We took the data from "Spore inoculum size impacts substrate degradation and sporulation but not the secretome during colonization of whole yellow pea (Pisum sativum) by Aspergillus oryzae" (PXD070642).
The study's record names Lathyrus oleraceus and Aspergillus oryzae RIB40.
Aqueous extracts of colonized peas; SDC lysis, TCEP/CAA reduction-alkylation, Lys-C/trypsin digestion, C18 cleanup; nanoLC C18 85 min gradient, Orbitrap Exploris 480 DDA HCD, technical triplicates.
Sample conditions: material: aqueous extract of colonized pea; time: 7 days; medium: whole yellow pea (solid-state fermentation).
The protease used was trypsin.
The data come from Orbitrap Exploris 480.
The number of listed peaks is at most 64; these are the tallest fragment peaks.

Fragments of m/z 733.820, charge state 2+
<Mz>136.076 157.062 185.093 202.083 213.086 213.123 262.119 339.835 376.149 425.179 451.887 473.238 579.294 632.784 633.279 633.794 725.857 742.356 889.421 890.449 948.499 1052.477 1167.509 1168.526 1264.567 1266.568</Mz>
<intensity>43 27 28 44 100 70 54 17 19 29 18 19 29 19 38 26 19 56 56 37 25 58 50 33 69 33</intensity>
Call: SDPDYFYTW[Oxidation]TR
Assignment confidence: 0.35
Other candidates: other (prob. 0.65)
Precursor neutral mass: 1465.625 Da
What each peak is: Imm-Y 136.076 | PDY internal 376.149 | y4 579.294 | y9^2+ 632.784 | y5 742.356 | y6 889.421 | y7 1052.477 | y8 1167.509 | y9 1264.567